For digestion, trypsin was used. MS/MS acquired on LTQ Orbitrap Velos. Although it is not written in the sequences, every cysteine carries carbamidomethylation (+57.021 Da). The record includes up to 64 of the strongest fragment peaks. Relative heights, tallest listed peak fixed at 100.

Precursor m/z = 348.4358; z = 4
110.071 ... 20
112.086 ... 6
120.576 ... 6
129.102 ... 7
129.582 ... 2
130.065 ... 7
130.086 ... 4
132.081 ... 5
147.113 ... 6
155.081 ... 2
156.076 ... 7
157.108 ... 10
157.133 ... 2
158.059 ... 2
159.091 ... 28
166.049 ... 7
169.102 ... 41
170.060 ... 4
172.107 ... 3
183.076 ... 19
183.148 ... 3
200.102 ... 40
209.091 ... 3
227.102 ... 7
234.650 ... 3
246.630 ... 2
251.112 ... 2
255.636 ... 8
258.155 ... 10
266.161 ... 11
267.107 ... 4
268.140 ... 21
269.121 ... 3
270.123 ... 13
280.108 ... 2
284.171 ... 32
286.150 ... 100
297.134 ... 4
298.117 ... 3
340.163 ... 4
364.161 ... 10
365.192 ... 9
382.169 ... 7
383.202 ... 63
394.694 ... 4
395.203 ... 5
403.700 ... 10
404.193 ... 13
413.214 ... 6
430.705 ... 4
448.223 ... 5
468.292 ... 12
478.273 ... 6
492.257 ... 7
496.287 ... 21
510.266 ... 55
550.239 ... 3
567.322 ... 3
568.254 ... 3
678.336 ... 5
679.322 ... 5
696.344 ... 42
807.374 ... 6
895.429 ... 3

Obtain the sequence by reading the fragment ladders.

Since the precursor at m/z 348.4358 has charge 4+, its neutral mass is 1389.714 Da.

In the y series, reading runs from the C-terminus and begins at water plus a proton (19.018):
y1 147.113: +128.095 = K
y2 284.171: +137.058 = H
y3 413.214: +129.043 = E
y4 510.266: +97.052 = P
y5 696.344: +186.078 = W
MH+ - last y ion: 694.38 = unidentified residues

b ions read from the N-terminal end; the starting point is a proton (1.007):
b2 286.150: +285.143 = a gap that could be E + R, or V + W
b3 383.202: +97.052 = P
b4 496.287: +113.085 = L/I
b5 567.322: +71.035 = A

Across the two ladders, b 567.322 to the complement of y 696.344: 128.06 = Q

Result: <285.143>PLAQWPEHK, incomplete where a mass is shown. L stands for leucine or isoleucine, which have the same mass.

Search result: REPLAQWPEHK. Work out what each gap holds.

285.143: RE, 285.144 by calculation
Whole peptide: calculated 1389.715 Da, measured 1389.714.

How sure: near certain
Fragment ions: 147.113 (y1); 284.171 (y2); 413.214 (y3); 510.266 (y4); 255.636 (y4++); 696.344 (y5); 448.223 (y7++); 286.150 (b2); 383.202 (b3); 496.287 (b4); 567.322 (b5); 129.102 (y1-H2O); 130.086 (y1-NH3); 266.161 (y2-H2O); 395.203 (y3-H2O); 492.257 (y4-H2O); 246.630 (y4-H2O++); 678.336 (y5-H2O); 679.322 (y5-NH3); 340.163 (y5-NH3++); 807.374 (y6-NH3); 403.700 (y6-H2O++); 404.193 (y6-NH3++); 268.140 (b2-H2O); 269.121 (b2-NH3); 365.192 (b3-H2O); 478.273 (b4-H2O); 258.155 (a2); 468.292 (a4); 172.107 (int(AQ-CO)); 200.102 (int(AQ)); 209.091 (int(EP-H2O)); 227.102 (int(EP)); 267.107 (int(EH)); 364.161 (int(PEH)); 550.239 (int(WPEH)); 110.071 (imm. H); 112.086 (imm. R-NH3); 159.091 (imm. W)